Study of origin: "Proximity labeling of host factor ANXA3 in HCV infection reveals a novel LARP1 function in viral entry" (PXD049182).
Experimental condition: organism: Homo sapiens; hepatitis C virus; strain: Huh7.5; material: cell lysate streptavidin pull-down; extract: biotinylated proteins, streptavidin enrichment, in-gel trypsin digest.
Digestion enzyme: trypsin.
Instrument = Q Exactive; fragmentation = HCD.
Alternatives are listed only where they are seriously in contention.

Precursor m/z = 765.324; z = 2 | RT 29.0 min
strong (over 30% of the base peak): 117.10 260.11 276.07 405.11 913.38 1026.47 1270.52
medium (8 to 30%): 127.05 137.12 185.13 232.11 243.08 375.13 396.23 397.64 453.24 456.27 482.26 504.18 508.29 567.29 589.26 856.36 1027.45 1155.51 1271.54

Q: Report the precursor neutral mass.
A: Using (m/z − 1.00728) × 2, the mass is 1528.633 Da.

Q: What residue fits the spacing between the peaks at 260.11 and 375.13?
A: It works out to 115.02, which fits aspartate (D) (residue mass 115.03).

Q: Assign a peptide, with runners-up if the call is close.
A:
1. VC(cam)DELGC(cam)ENGPGGR(+10) (confidence 99%)

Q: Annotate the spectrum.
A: 185.13 = y1 | 232.11 = a2 | 260.11 = b2 | 276.07 = int(C(cam)D) | 375.13 = b3 | 396.23 = y4 | 405.11 = int(C(cam)DE) | 453.24 = y5 | 504.18 = b4 | 567.29 = y6 | 856.36 = y8 | 913.38 = y9 | 1026.47 = y10 | 1155.51 = y11

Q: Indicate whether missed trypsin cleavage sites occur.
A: No missed cleavages.

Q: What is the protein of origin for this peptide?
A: ATP-dependent RNA helicase DHX29 (DHX29, Q7Z478, Homo sapiens), residues 642 to 655.